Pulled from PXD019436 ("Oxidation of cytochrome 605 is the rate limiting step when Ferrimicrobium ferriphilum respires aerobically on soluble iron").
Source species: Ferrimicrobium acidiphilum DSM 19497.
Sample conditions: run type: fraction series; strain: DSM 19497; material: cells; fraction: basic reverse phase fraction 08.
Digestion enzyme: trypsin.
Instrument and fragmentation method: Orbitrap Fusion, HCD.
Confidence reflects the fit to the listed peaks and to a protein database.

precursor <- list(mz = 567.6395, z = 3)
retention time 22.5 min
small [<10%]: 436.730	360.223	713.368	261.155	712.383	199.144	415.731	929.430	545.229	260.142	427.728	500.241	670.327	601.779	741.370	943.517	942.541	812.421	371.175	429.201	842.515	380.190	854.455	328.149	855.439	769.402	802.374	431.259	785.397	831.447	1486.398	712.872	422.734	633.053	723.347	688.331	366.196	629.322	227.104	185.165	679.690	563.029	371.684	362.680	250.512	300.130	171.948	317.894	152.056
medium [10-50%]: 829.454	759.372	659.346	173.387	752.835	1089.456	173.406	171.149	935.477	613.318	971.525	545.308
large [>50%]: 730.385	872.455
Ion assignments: 730.39 y7, 872.46 b8, 829.45 y8, 759.37 b7, 659.35 y6, 613.32 int(PETTAL), 971.53 b9, 545.31 y5, 436.73 b8^2, 360.22 y3, 713.37 y7-NH3, 261.16 y2, 712.38 y14-H2O^2, 260.14 b2, 427.73 b8-H2O^2, 670.33 b6-H2O, 741.37 b7-H2O, 942.54 y9, 812.42 y8-NH3, 429.20 int(PETT), 380.19 b7^2, 854.46 b8-H2O, 328.15 int(PET), 855.44 b8-NH3, 431.26 y4, 712.87 y14-NH3^2, 688.33 b6, 227.10 int(PE), 300.13 int(ANN)
Best candidate: MKPETTALVANNAVNK [0.99]
Mods: none
Mass error: +2.3 ppm
Share of listed intensity explained: 64%
Backbone bonds with an ion: 10 of 15
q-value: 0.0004
Protein match: Cyclic pyranopterin monophosphate synthase (moaC, A0A0D8FXC7)
Precursor neutral mass: 1699.897 Da
Specificity: one end was not made by the enzyme